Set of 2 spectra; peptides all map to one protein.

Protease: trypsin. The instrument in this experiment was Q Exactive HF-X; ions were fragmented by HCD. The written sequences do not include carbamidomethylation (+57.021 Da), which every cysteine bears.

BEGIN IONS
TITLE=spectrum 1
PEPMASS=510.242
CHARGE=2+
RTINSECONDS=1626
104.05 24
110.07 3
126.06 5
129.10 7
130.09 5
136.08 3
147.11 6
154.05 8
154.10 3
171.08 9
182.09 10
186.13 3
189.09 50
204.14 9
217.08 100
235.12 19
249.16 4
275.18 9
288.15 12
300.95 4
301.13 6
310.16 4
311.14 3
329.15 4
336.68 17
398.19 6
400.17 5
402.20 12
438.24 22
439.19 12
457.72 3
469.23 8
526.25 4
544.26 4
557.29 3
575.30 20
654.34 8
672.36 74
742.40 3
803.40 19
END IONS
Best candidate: SEMPHYAGK
Probability correct: 0.99
Ions assigned: imm. M at 104.05; imm. H at 110.07; y1-H2O at 129.10; y1-NH3 at 130.09; imm. Y at 136.08; y1 at 147.11; y2-H2O at 186.13; a2 at 189.09; y2 at 204.14; b2 at 217.08; internal-PH at 235.12; y3 at 275.18; y5++ at 288.15; internal-HY at 301.13; y6++ at 336.68; internal-PHY at 398.19; y7++ at 402.20; y4 at 438.24; y8-H2O++ at 457.72; internal-PHYA at 469.23; internal-PHYAG at 526.25; y5 at 575.30; y6 at 672.36; y7 at 803.40

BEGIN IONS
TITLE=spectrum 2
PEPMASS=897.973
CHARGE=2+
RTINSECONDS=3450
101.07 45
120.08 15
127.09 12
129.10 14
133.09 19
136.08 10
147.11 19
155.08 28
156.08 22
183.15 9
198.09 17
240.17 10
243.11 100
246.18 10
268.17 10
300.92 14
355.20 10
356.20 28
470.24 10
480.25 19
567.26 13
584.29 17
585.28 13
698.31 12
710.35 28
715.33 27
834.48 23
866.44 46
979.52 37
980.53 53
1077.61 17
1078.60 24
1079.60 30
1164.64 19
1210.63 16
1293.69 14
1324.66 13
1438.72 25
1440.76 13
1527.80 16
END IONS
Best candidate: GPISFESGSVGGDFVIVK
Probability correct: 0.90
Ions assigned: imm. F at 120.08; a2 at 127.09; y1-H2O at 129.10; y1 at 147.11; b2 at 155.08; a3 at 240.17; y2 at 246.18; b3 at 268.17; b4 at 355.20; y8 at 834.48; y11 at 1077.61; y12 at 1164.64; y13 at 1293.69; y14 at 1440.76; y15 at 1527.80

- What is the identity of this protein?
  Glutamate--tRNA ligase (gltX, A0AAW8RAL4, Carnobacterium divergens).

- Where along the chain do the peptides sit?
  SEMPHYAGK (126-134), GPISFESGSVGGDFVIVK (173-190).

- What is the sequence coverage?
  The sequence coverage is 27 of 490 residues, equal to 6%.